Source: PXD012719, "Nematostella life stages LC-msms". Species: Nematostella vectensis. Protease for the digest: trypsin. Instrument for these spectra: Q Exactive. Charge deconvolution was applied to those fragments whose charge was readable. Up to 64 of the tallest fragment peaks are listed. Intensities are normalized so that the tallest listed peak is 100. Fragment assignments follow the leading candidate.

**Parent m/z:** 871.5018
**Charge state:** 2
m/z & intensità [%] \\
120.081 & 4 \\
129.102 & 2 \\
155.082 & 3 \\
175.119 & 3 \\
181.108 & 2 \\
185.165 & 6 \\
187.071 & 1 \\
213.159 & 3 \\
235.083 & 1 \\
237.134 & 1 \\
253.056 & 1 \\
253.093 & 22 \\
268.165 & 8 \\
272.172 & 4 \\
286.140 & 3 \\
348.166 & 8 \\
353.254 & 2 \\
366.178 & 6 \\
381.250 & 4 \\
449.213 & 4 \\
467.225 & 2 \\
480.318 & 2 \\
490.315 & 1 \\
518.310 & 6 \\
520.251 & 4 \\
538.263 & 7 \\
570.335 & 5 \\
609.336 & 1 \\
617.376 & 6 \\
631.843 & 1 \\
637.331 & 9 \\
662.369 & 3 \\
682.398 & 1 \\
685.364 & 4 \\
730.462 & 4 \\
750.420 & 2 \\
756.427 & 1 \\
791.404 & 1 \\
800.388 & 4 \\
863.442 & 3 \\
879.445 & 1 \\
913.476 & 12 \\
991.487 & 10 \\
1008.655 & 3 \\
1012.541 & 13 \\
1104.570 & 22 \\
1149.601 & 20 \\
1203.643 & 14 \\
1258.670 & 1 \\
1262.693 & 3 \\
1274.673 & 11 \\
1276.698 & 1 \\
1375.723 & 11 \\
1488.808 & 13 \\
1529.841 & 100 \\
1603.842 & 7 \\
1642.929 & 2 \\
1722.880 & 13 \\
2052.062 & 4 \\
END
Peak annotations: internal PG at 155.082; y1 at 175.119; a2 at 185.165; b2 at 213.159; internal HV at 237.134; internal IPG at 268.165; y2 at 272.172; internal IPGL at 381.250; b5 at 480.318; internal PGLLH at 518.310; y5 at 570.335; internal PGLLHV at 617.376; y11^2 at 631.843; y6 at 685.364; b7 at 730.462; y14-18^2 at 756.427; y7 at 800.388; y8 at 913.476; y9 at 1012.541; y10 at 1149.601; y11 at 1262.693; y14 at 1529.841; y15 at 1642.929
Best match: VIPGLLHVLDDLANPR - 99%
Mods: none | Mass error: +0.2 ppm | Intensity explained: 52% | Bond coverage: 11 of 15 | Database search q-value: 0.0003 | Source protein: Importin-5 (NEMVEDRAFT_v1g235624, A7SKV7) | Location: 426-441